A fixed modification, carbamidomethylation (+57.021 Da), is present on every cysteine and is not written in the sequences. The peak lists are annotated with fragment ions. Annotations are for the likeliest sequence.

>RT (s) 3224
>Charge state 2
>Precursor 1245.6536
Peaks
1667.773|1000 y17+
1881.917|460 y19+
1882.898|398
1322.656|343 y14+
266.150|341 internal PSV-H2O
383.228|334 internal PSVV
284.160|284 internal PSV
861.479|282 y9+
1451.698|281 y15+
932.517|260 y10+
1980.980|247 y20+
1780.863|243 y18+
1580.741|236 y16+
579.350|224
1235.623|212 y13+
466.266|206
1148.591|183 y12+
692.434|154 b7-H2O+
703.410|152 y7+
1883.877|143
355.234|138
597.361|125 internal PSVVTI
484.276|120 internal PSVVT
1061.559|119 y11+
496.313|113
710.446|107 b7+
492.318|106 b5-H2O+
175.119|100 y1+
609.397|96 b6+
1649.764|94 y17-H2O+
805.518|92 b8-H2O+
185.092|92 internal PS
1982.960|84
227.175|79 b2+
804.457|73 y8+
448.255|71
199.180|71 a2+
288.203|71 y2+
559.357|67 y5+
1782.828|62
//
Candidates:
1. ILPSVVTISEESSSEAGTGSGTIIR, probability 99%
PTMs: none; Chemical formula: C105H180N28O41; Monoisotopic mass: 2489.2861 Da; Precursor mass error: +2.6 ppm; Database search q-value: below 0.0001; Organism: Frankia alni

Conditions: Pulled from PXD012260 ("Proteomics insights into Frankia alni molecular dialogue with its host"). Derived from Frankia alni ACN14a. Digestion was done with trypsin. Measurements were performed with Q Exactive as the instrument.